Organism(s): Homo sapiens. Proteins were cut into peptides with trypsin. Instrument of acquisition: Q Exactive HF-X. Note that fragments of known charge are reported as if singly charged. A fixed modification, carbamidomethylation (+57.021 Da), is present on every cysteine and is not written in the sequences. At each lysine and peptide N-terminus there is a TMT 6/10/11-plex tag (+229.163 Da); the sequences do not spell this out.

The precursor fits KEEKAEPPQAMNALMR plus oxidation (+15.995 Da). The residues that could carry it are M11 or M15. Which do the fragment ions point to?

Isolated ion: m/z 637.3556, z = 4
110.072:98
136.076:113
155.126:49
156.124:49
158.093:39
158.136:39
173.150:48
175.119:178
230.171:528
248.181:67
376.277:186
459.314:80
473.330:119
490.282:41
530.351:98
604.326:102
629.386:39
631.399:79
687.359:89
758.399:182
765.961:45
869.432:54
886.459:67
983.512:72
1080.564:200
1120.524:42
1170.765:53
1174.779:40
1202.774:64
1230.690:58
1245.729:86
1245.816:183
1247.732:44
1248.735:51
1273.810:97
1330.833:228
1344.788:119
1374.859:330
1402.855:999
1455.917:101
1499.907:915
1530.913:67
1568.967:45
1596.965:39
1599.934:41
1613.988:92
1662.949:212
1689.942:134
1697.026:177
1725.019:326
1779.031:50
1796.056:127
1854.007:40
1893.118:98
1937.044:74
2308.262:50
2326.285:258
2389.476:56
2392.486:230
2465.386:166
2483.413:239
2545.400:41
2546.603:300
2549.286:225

The modification is placed on M11, which gives KEEKAEPPQAM(ox)NALMR. It is M11, and not M15, that fits y(4) at 490.282 and y(5) at 604.326.

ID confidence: 0.99
Peak identities:
y(1) +R	175.12
y(4) +ALM	490.28
y(5) +N	604.33
b(4)	1202.77
b(5) +A	1273.81
b(6) +E	1402.86
b(7) +P	1499.91
b(8) +P	1596.97
b(9) +Q	1725.02
b(10) +A	1796.06
y(1)-NH3	158.09
y(6)-CH4SO	687.36
y(7)-CH4SO	758.40
y(8)-CH4SO	886.46
y(9)-CH4SO	983.51
y(10)-CH4SO	1080.56
b(10)-NH3	1779.03
a(4)	1174.78
a(5)	1245.82
a(6)	1374.86
a(8)	1568.97
a(9)	1697.03
intact tag	230.17